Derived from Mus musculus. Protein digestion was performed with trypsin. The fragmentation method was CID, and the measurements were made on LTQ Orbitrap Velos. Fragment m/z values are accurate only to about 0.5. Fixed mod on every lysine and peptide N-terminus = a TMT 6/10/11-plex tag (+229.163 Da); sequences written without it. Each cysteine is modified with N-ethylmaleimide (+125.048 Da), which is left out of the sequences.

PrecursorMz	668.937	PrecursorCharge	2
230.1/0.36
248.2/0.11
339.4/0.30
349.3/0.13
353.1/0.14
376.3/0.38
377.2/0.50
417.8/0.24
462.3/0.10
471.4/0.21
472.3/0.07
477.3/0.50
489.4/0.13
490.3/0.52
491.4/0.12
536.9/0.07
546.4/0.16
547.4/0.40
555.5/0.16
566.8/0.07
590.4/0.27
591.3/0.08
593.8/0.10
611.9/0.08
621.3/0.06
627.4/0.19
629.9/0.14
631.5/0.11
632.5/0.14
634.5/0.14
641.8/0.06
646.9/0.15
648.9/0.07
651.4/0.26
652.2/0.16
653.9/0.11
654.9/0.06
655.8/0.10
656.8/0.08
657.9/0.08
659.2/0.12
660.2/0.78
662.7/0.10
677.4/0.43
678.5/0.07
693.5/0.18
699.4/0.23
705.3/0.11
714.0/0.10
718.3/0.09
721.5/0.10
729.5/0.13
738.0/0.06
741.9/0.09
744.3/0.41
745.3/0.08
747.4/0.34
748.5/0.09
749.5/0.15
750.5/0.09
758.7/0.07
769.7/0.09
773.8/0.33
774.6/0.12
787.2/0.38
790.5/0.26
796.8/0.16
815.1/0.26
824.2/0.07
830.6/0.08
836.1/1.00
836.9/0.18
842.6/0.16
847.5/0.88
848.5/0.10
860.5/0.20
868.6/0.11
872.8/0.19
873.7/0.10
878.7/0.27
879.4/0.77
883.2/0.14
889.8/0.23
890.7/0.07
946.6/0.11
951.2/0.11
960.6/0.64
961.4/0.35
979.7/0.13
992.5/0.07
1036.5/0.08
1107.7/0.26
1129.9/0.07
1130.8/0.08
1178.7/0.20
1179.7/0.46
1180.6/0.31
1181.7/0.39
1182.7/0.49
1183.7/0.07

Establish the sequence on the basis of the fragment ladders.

Since the precursor at m/z 668.937 has charge 2+, its neutral mass is 1335.859 Da.

y series from the C-terminal end, starting value H2O + H+ (19.018):
y1 376.3: +357.3 = K(+229.16)
y2 477.3: +101.0 = T
y3 590.4: +113.1 = L/I
y4 677.4: +87.0 = S
y5 790.5: +113.1 = L/I
y6 847.5: +57.0 = G
y7 960.6: +113.1 = L/I
Subtracting the last y ion from MH+: 376.3 = F with the terminal +229.16

We read the b series from the N-terminus, starting from a proton (1.007):
b1 377.2: +376.2 = F with the terminal +229.16
b2 490.3: +113.1 = L/I
b3 547.4: +57.1 = G
b5 747.4: +200.0 = a gap that fits A + E, or L/I + S, or T + V (order open)
b6 860.5: +113.1 = L/I
End of the b ladder to MH+ - H2O: 458.4 = a gap that fits K(+229.16) + T (order open)

Calculated mass 1335.853 Da; matched peptide FLGLSLTK. Caveat: nothing in these steps tells L from I.

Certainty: 99%
What each peak is:
mz,ion
339.4,y4^2
349.3,a1
376.3,y1
377.2,b1
462.3,a2
477.3,y2
490.3,b2
491.4,b2 13C
547.4,b3
590.4,y3
591.3,y3 13C
660.2,prec-H2O^2
677.4,y4
678.5,y4 13C
729.5,b5-H2O
747.4,b5
748.5,b5 13C
790.5,y5
842.6,b6-H2O
847.5,y6
848.5,y6 13C
860.5,b6
960.6,y7
961.4,y7 13C